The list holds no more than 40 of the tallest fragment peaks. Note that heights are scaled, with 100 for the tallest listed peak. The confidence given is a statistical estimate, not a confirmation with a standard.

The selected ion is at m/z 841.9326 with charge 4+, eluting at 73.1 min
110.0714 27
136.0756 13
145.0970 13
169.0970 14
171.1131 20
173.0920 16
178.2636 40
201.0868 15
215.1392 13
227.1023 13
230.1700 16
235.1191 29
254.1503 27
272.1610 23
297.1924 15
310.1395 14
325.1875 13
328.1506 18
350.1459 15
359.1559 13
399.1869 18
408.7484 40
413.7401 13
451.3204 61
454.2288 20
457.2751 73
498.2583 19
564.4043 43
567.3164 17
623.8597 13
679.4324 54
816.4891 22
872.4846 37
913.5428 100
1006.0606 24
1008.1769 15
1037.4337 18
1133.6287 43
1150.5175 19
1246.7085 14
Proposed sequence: LGTAEIEDAMADHPAVPETAVIGYPHDIK(+304.21)
Match probability: 0.90
Modified residues: a TMTpro tag on K29
Elemental formula: C143[13C]7H235N35[15N]2O48S
Precursor error: +0.9 ppm
Intensity explained: 87%
Protein's organism: Mus musculus
Stretches of unproven order: L1-G2, E5-H13, P14-V16, P17-V21, G23-Y24
Marked peaks:
* 913.5428 = y5
* 457.2751 = y5++
* 451.3204 = y1
* 679.4324 = y3
* 1133.6287 = y7
* 564.4043 = y2
* 408.7484 = y4++
* 872.4846 = y13++
* 235.1191 = internal HP
* 254.1503 = b3-H2O
* 110.0714 = imm(H)
* 1006.0606 = y16++
* 272.1610 = b3
* 816.4891 = y4
* 171.1131 = b2
* 454.2288 = b5-H2O
* 498.2583 = internal PETAV
* 328.1506 = internal PET
* 399.1869 = internal PETA
* 567.3164 = y7++
* 173.0920 = internal TA
* 1008.1769 = y25+++
* 350.1459 = internal DHP
* 201.0868 = internal AE
* 310.1395 = internal PET-H2O
* 169.0970 = internal PA
* 1246.7085 = y8
* 359.1559 = internal GTAE
* 136.0756 = imm(Y)
* 227.1023 = internal PE
* 623.8597 = y8++
* 145.0970 = internal TA-CO
* 325.1875 = b4-H2O

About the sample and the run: The sample under study is from Mus musculus. Sample conditions: material: heart. Peptides were produced with trypsin as the protease. The fragmentation method was HCD, and the measurements were made on Orbitrap Fusion Lumos.